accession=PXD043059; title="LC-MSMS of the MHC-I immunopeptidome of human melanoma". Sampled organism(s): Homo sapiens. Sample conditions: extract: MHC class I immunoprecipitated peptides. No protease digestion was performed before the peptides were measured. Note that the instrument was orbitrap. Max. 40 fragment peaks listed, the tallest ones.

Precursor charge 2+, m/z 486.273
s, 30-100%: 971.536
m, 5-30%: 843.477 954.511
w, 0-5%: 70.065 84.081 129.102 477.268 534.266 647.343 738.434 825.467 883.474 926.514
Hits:
1. APRLGSRSQ | 0.90
Modifications: none; Chemical formula: C39H70N16O13; Monoisotopic mass: 970.5308 Da; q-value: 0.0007; From protein: Phosphatidylinositide phosphatase SAC2 (INPP5F, Q9Y2H2); Position in protein: 898-906; Protein's organism: Homo sapiens; Neutral mass: 970.531 Da; Stretches of unproven order: A1-R3, G5-R7
Peak labels: 971.536 (parent), 883.474 (y8-17), 647.343 (y6), 738.434 (b7), 70.065 (P immonium), 477.268 (parent-18^2+), 825.467 (b8), 534.266 (y5)